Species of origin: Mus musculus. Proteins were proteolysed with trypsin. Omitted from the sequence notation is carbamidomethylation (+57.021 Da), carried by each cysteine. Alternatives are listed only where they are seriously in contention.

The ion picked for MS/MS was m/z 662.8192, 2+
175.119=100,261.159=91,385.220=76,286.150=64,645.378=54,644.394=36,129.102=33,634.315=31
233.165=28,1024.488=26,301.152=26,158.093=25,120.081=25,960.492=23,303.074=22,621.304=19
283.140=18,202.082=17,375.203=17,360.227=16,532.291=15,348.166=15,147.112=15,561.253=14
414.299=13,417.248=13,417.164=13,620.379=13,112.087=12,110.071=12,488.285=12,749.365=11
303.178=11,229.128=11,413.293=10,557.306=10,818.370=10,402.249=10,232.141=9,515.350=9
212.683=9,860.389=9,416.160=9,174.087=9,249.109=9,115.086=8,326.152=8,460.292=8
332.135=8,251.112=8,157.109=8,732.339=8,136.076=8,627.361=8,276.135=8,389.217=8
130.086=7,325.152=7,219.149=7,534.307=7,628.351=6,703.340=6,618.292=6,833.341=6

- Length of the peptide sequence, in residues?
  11 residues in total.

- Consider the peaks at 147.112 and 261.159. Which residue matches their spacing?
  The interval measures 114.047 and matches asparagine (N), residue mass 114.043.

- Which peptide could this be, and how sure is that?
  NSVFQQGM[Oxidation]K[Formyl]NK
ID confidence: 0.90

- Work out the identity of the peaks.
  - imm F, 120.08
- y(1)-H2O, 129.10
- y(1)-NH3, 130.09
- y(1), 147.11
- a(2), 174.09
- b(2), 202.08
- y(2), 261.16
- b(3)-H2O, 283.14
- b(3), 301.15
- internal VFQ, 375.20
- y(3), 417.25
- y(5)-CH4SO, 557.31
- y(5), 621.30
- y(6)-NH3, 732.34
- y(6), 749.37
- y(7)-NH3, 860.39
- y(8)-CH4SO, 960.49
- y(8), 1024.49

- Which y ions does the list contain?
  y1, y2, y3, y5, y6 and y8.

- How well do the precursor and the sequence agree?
  Taking 662.8193 as the calculated m/z, the error equals -0.2 ppm.